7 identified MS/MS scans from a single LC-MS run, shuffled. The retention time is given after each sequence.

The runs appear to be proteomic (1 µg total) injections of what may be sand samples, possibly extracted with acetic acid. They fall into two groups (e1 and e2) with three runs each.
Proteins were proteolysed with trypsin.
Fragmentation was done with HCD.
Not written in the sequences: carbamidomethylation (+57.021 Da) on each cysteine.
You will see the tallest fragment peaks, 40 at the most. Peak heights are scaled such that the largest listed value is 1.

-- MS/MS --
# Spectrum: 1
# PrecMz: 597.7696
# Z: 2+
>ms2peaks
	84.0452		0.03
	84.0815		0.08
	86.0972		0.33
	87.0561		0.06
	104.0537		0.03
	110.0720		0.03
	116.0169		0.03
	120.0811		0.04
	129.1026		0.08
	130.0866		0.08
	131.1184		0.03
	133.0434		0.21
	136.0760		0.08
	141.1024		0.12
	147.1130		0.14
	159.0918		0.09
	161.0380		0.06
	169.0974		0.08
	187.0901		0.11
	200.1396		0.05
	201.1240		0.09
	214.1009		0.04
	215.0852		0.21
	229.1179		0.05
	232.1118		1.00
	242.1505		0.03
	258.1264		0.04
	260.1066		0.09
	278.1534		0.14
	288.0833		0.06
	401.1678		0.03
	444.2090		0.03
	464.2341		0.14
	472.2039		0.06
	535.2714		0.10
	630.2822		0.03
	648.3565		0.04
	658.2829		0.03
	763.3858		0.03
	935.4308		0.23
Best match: CVGDDIAWMK
Estimated confidence: 0.99
Could also be: n/a
Ion assignments: 84.0815 imm(K-NH3), 86.0972 imm(L/I), 104.0537 imm(M), 129.1026 y1-H2O, 130.0866 y1-NH3, 133.0434 a1, 147.1130 y1, 159.0918 imm(W), 201.1240 internal-DI-CO, 229.1179 internal-DI, 232.1118 a2, 258.1264 internal-AW, 260.1066 b2, 278.1534 y2, 288.0833 internal-GDD, 401.1678 internal-GDDI, 464.2341 y3, 535.2714 y4, 648.3565 y5, 763.3858 y6, 935.4308 y8
RT: 46.6 min

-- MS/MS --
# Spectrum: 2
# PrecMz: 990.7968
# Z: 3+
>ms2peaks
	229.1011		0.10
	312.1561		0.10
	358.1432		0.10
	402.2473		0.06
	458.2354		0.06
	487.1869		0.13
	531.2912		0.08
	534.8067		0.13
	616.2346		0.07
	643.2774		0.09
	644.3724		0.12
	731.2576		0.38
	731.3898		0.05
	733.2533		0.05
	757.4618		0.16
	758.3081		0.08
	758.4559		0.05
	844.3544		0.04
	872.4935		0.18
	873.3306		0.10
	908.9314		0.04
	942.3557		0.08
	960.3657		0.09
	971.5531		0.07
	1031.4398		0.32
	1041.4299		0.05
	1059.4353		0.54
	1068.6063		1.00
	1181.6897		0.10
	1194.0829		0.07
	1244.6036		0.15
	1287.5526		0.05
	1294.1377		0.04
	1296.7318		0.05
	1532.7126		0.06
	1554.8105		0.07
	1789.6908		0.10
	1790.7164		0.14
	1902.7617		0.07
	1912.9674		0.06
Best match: GRGDAADDDSVPMEEEDIPVDILENIR
Estimated confidence: 0.99
Could also be: n/a
Ion assignments: 229.1011 internal-PM, 312.1561 internal-PVD, 358.1432 internal-PME, 402.2473 y3, 487.1869 internal-PMEE, 531.2912 y4, 534.8067 y9²⁺, 643.2774 b7, 644.3724 y5, 731.2576 internal-PMEEED, 757.4618 y6, 758.3081 b8, 872.4935 y7, 873.3306 b9, 942.3557 b10-H2O, 960.3657 b10, 971.5531 y8, 1031.4398 a11, 1041.4299 b11-H2O, 1059.4353 b11, 1068.6063 y9, 1181.6897 y10, 1287.5526 b13, 1296.7318 y11, 1554.8105 y13, 1789.6908 b17, 1902.7617 b18
RT: 77.5 min

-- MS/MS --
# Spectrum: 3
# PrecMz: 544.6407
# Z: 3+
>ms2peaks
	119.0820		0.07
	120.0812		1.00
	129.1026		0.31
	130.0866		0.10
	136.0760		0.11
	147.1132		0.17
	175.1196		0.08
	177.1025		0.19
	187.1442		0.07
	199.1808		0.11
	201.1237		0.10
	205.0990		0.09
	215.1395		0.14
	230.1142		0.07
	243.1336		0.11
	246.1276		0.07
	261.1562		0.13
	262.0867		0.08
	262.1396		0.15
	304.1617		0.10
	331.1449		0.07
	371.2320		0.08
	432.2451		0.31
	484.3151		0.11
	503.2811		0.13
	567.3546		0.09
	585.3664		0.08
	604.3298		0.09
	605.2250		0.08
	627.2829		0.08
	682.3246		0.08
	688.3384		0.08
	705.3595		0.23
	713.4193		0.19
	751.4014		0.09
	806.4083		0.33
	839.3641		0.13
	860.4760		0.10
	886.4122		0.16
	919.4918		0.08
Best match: KIEITQLTCLGLDK
Estimated confidence: 0.99
Could also be: n/a
Ion assignments: 129.1026 y1-H2O, 130.0866 y1-NH3, 147.1132 y1, 262.1396 y2, 331.1449 internal-CLG, 371.2320 b3, 432.2451 y4, 484.3151 b4, 567.3546 b5-H2O, 585.3664 b5, 688.3384 y6-NH3, 705.3595 y6, 713.4193 b6, 806.4083 y7, 919.4918 y8
RT: 54.0 min

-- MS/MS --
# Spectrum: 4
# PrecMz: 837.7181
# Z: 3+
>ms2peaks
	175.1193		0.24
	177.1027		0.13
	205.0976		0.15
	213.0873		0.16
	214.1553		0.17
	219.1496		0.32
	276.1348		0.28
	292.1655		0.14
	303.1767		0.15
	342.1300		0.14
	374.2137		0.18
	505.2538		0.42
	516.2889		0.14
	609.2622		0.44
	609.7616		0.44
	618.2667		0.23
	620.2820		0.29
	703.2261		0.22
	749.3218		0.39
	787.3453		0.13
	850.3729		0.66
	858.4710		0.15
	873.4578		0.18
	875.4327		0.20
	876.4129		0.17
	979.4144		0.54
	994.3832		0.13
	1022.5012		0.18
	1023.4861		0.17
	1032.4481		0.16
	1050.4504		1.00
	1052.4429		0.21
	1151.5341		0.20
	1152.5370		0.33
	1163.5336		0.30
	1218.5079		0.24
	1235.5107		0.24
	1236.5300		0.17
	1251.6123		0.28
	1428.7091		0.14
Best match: QLYKPDEMDDLLAETEDMAQR
Estimated confidence: 0.99
Could also be: n/a
Ion assignments: 175.1193 y1, 213.0873 internal-PD, 214.1553 a2, 292.1655 internal-YK, 303.1767 y2, 342.1300 internal-PDE, 374.2137 y3, 505.2538 y4, 609.2622 b10-H2O²⁺, 609.7616 b10-H2O²⁺ isotope, 618.2667 b10²⁺, 620.2820 y5, 703.2261 internal-PDEMDD, 749.3218 y6, 850.3729 y7, 979.4144 y8, 1032.4481 y9-H2O, 1050.4504 y9, 1163.5336 y10, 1218.5079 b10-NH3, 1235.5107 b10
RT: 69.2 min

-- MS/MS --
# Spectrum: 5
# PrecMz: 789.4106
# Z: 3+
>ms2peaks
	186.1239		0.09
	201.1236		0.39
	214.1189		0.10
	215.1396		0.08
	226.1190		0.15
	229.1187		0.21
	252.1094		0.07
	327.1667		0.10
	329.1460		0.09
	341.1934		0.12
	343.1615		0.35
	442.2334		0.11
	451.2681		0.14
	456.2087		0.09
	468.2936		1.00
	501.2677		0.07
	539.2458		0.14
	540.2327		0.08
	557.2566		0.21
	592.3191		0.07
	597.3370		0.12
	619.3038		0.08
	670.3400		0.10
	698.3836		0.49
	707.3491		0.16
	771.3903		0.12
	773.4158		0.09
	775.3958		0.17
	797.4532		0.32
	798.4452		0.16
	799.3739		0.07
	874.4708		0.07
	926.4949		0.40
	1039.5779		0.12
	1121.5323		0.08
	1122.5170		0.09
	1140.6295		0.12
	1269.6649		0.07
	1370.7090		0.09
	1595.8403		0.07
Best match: DLNVDITPQTETLEVTEPPVR
Estimated confidence: 0.99
Could also be: n/a
Ion assignments: 186.1239 y3²⁺, 201.1236 a2, 214.1189 internal-NV, 215.1396 internal-IT, 226.1190 internal-PQ, 229.1187 b2, 327.1667 internal-TPQ, 329.1460 internal-NVD, 343.1615 b3, 442.2334 b4, 451.2681 y4-NH3, 456.2087 internal-PQTE, 468.2936 y4, 539.2458 b5-H2O, 540.2327 b5-NH3, 557.2566 b5, 597.3370 y5, 670.3400 b6, 698.3836 y6, 771.3903 b7, 797.4532 y7, 926.4949 y8, 1039.5779 y9, 1140.6295 y10, 1269.6649 y11, 1370.7090 y12, 1595.8403 y14
Looks chimeric with: HNAVGIDLGTTYSCVGVFMHGK (3+), giving 252.1094 b2, 341.1934 y3, 592.3191 b6, 619.3038 y5, 707.3491 b7, 775.3958 y7
RT: 59.8 min

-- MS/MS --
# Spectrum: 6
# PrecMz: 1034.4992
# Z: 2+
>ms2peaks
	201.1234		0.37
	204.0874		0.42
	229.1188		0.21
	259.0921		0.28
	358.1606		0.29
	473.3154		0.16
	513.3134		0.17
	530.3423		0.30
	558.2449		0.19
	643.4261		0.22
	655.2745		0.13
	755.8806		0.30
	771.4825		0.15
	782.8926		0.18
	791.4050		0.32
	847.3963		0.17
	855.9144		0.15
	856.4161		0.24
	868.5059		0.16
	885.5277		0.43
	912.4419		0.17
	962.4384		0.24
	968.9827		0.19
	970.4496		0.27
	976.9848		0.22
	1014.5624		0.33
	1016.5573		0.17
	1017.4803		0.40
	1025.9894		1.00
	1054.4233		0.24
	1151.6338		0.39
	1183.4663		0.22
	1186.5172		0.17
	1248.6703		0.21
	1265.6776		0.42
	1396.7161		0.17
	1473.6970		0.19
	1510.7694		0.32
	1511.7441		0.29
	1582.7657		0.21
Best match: DLEEANMNHENQLGGLRK
Estimated confidence: 0.99
Could also be: n/a
Ion assignments: 201.1234 a2, 229.1188 b2, 259.0921 internal-EE, 358.1606 b3, 473.3154 y4, 513.3134 y5-NH3, 530.3423 y5, 558.2449 b5, 643.4261 y6, 755.8806 y13²⁺, 771.4825 y7, 782.8926 y14-NH3²⁺, 791.4050 y14²⁺, 847.3963 y15-NH3²⁺, 855.9144 y15²⁺, 856.4161 y15²⁺ isotope, 868.5059 y8-NH3, 885.5277 y8, 976.9848 y17²⁺, 1014.5624 y9, 1025.9894 precursor-NH3²⁺, 1054.4233 b9, 1151.6338 y10, 1183.4663 b10, 1265.6776 y11, 1396.7161 y12, 1510.7694 y13
RT: 29.5 min

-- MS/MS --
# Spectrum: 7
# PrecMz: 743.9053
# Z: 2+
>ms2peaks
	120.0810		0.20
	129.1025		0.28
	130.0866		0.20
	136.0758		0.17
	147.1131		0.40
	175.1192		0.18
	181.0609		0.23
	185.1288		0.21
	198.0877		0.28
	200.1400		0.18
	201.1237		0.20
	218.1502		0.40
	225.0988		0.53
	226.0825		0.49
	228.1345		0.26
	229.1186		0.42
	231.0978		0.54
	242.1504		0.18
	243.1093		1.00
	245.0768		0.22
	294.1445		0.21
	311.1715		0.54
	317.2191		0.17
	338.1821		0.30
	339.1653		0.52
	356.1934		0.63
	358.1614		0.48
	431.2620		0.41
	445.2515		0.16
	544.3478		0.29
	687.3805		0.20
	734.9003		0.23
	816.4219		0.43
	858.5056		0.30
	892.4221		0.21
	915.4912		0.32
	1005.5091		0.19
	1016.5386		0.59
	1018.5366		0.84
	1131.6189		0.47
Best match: QNIICNSLLNVAK
Estimated confidence: 0.99
Could also be: n/a
Ion assignments: 129.1025 y1-H2O, 130.0866 y1-NH3, 147.1131 y1, 200.1400 y2-H2O, 201.1237 y2-NH3, 218.1502 y2, 225.0988 b2-H2O, 226.0825 b2-NH3, 228.1345 internal-NI, 243.1093 b2, 317.2191 y3, 338.1821 b3-H2O, 339.1653 b3-NH3, 356.1934 b3, 431.2620 y4, 544.3478 y5, 734.9003 precursor-H2O²⁺, 858.5056 y8, 1018.5366 y9, 1131.6189 y10
Looks chimeric with: IDEITVELEAAQR (2+), giving 175.1192 y1, 229.1186 b2, 358.1614 b3, 445.2515 y4, 687.3805 y6, 816.4219 y7, 915.4912 y8, 1016.5386 y9
RT: 52.0 min